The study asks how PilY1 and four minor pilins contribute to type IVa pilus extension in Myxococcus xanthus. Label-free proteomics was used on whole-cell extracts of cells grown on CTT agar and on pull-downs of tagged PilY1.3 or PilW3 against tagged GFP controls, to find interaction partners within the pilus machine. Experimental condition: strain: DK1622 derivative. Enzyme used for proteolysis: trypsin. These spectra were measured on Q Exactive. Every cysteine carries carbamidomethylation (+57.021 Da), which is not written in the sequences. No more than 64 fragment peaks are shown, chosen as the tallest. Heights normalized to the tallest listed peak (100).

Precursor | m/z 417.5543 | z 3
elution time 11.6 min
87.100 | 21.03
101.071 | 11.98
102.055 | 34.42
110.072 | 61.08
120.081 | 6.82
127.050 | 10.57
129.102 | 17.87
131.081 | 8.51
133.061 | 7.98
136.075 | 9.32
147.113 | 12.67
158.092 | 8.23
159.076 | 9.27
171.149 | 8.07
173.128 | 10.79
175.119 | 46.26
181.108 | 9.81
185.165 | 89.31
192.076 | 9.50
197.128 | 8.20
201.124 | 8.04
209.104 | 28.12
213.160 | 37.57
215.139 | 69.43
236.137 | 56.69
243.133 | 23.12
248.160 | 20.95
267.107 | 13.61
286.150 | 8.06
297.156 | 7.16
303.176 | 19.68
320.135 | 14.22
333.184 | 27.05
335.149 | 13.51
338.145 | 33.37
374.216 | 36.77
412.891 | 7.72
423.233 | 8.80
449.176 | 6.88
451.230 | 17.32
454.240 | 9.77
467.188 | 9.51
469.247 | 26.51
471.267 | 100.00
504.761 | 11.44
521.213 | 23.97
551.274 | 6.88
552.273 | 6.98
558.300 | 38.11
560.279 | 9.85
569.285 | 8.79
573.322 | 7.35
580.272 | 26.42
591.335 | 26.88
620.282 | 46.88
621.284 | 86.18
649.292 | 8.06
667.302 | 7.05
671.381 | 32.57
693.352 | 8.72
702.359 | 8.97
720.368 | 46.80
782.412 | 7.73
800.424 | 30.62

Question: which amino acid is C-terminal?
Arginine, symbol R.

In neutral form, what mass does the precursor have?
The expression (m/z − 1.00728) × 3 evaluates to 1249.641 Da.

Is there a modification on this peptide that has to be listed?
No, there is none to report.

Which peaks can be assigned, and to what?
101.07  immonium Q
102.06  immonium E
110.07  immonium H
158.09  y1-NH3
173.13  LS-CO internal
175.12  y1
181.11  AH-CO internal
201.12  LS internal
209.10  AH internal
215.14  a2
236.14  y4 2+
243.13  b2
267.11  HE internal
286.15  y2-NH3
297.16  PAQ internal
303.18  y2
320.14  EAH-H2O internal
338.15  EAH internal
374.22  y3
423.23  a4
451.23  b4
454.24  y4-NH3
467.19  EAHE internal
469.25  y8 2+
471.27  y4
504.76  y9 2+
552.27  a5
558.30  y5
560.28  y10-H2O 2+
569.29  y10 2+
580.27  b5
671.38  y6
693.35  b6
782.41  y7-H2O
800.42  y7

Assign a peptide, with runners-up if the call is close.
LEAHELSPAQR (very strong)

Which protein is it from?
Alpha-L-glutamate ligases, RimK family (MXAN_3061, Q1D7V4), residues 219 to 229.

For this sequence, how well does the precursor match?
That is an error of -0.3 ppm, since the calculated m/z is 417.5544.